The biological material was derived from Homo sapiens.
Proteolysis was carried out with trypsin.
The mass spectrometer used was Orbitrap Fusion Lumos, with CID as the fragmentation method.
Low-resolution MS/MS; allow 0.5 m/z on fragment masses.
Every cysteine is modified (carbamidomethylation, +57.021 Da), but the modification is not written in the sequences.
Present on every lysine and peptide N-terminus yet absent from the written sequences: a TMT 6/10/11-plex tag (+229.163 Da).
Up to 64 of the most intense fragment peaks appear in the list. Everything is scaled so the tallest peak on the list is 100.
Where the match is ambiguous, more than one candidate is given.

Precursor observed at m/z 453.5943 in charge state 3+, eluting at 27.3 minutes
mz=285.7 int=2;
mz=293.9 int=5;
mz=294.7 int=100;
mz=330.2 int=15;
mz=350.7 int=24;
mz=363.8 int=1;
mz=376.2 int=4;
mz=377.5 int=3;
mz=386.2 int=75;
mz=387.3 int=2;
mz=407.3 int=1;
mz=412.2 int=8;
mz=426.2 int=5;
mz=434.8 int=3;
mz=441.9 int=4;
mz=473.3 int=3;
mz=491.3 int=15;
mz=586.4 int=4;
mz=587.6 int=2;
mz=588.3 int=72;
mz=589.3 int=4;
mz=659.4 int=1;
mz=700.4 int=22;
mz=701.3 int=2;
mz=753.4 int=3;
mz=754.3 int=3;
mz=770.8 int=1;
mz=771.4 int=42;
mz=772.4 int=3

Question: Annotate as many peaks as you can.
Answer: 376.2 is y(1) +K, 491.3 is y(2) +D, 588.3 is y(3) +P, 294.7 is y(3)²⁺, 659.4 is y(4) +A, 586.4 is b(4), 293.9 is b(4)²⁺, 700.4 is b(5) +N, 350.7 is b(5)²⁺, 771.4 is b(6) +A, 386.2 is b(6)²⁺, 753.4 is b(6)-H2O, 754.3 is b(6)-NH3, 330.2 is a(2) or y(4)²⁺, 589.3 is y(3) iso1, 701.3 is b(5) iso1, 772.4 is b(6) iso1

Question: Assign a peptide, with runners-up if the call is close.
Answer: GADINAPDK, 99%